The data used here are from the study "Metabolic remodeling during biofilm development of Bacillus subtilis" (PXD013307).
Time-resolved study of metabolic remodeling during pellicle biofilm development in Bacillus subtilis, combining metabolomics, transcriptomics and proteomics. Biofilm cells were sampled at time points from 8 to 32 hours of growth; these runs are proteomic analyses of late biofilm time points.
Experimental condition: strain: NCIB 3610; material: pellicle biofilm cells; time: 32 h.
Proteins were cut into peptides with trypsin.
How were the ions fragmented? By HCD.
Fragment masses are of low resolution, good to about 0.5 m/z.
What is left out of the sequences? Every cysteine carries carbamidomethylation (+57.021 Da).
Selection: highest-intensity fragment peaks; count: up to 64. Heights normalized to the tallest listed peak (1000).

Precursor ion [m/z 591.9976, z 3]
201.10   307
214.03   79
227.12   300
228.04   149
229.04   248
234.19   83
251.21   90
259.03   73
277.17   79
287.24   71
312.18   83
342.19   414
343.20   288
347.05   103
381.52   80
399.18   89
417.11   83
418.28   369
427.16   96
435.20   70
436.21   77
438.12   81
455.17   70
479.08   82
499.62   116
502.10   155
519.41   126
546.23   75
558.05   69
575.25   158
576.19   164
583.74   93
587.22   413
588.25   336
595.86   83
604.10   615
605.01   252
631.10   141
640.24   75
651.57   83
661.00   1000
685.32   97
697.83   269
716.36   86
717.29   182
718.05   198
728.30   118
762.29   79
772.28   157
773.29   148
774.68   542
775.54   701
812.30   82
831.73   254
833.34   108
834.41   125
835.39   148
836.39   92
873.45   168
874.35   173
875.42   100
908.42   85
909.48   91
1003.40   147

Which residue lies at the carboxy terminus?
Arginine, symbol R.

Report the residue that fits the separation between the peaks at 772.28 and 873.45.
That is a gap of 101.17, so it matches threonine (T) (residue mass 101.05).

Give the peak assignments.
- y(5), 587.22
- y(7) +GK, 772.28
- y(8) +T, 873.45
- y(10)++ +FE, 575.25
- y(11)++ +G, 604.10
- y(13)++ +IL, 717.29
- y(14)++ +D, 774.68
- b(2) +LL, 227.12
- b(3) +D, 342.19
- b(4) +I, 455.17
- y(9)++ or b(9)++, 502.10

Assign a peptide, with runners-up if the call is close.
  LLDILGFETGKPSVER | 99%